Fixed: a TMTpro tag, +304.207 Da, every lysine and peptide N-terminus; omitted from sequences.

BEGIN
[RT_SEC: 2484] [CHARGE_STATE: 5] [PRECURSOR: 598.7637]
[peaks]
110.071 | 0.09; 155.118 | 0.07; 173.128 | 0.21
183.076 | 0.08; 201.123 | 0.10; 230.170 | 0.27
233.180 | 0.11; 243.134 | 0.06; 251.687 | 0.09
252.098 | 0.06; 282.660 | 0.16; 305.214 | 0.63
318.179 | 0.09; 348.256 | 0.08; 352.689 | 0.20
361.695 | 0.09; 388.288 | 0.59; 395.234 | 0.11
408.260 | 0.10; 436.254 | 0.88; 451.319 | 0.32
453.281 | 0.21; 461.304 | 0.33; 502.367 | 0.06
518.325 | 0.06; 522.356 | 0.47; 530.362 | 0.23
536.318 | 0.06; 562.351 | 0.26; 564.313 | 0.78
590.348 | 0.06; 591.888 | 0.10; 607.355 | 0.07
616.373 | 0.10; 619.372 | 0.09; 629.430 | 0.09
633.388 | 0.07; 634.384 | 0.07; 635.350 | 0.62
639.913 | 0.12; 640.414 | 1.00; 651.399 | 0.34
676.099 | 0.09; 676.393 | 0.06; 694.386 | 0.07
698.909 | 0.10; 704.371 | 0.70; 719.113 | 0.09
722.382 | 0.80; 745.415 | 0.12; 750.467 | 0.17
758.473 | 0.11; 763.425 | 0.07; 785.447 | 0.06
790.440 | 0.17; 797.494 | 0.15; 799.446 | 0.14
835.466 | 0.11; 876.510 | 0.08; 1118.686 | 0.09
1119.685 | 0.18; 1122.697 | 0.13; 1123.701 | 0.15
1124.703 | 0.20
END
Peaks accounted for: y6^2+ = 640.41; b1 = 436.25; b4 = 722.38; b2 = 564.31; b4-H2O = 704.37; cleaved tag = 305.21; b3 = 635.35; y2 = 522.36; y3 = 651.40; y1 = 451.32; int EK = 562.35; int PK = 530.36; int SI-CO = 173.13; y4 = 750.47; b10-H2O^2+ = 790.44; y10^2+ = 797.49; b10^2+ = 799.45; b5 = 835.47; int PKVE = 758.47; a1 = 408.26; b7^2+ = 698.91; y5^2+ = 591.89; int SI = 201.12; y12^3+ = 719.11; y11^3+ = 676.10; int PKV = 629.43; int EKG = 619.37; int KGGS = 634.38; a3 = 607.36; a4 = 694.39; y3-H2O = 633.39; a2 = 536.32; int EKGG = 676.39; int IE = 243.13; int PK-CO = 502.37
Candidate: MQASIEKGGSLPKVEAK
Match probability: 99%
Modifications: only the fixed ones
Molecular formula: C108[13C]28H233N25[15N]8O37S
Precursor mass error: +1.1 ppm
Share of listed intensity explained: 70%
Backbone bonds with an ion: 14 of 16
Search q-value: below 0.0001
Source protein: Nucleophosmin (NPM1, P06748)
Species: Homo sapiens
Precursor neutral mass: 2988.782 Da

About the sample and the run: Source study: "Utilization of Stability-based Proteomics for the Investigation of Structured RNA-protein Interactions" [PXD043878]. Source species: Homo sapiens. Sample details: strain: LNCaP; material: nuclear lysate. Digested with trypsin. Fragmentation: HCD; instrument: Orbitrap Exploris 480.